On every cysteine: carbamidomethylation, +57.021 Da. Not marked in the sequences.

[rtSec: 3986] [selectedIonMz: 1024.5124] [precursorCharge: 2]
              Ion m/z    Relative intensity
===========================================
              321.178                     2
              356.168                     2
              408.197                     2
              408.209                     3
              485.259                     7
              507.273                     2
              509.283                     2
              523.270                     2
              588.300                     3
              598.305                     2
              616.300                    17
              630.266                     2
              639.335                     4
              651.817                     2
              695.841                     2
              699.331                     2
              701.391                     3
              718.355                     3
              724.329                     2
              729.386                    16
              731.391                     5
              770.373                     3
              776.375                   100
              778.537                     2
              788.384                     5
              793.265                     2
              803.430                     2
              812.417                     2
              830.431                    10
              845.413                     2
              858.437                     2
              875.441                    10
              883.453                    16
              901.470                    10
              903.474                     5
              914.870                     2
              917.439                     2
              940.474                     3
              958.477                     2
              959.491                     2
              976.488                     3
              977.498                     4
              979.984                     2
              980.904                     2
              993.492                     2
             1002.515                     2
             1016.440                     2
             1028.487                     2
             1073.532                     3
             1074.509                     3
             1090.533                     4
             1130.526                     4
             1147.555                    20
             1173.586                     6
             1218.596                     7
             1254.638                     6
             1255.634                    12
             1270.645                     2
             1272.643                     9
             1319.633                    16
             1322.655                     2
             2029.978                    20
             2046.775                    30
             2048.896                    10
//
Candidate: ILEEMITAGNTVPGDVSSSK
Estimated probability: 99%
Modifications: none; Formula: C86H146N22O33S; Calculated mass: 2047.0143 Da; Observed mass: 2047.010 Da; Stretches of unproven order: I1-E4, P13-D15, S18-K20
Peak identities: 321.178 [y3]; 408.209 [y4]; 485.259 [b4]; 507.273 [y5]; 588.300 [a5]; 616.300 [b5]; 651.817 [y14-NH3(2+)]; 701.391 [a6]; 729.386 [b6]; 776.375 [y8]; 812.417 [b7-H2O]; 830.431 [b7]; 875.441 [y9]; 883.453 [b8-H2O]; 901.470 [b8]; 940.474 [b9-H2O]; 958.477 [b9]; 976.488 [y10]; 1090.533 [y11]; 1130.526 [y12-NH3]; 1147.555 [y12]; 1173.586 [b11]; 1218.596 [y13]; 1254.638 [b12-H2O]; 1255.634 [b12-NH3]; 1272.643 [b12]; 1319.633 [y14]

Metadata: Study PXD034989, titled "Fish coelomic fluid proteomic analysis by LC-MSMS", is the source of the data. Digestion protease: trypsin. Acquisition instrument: timsTOF Pro.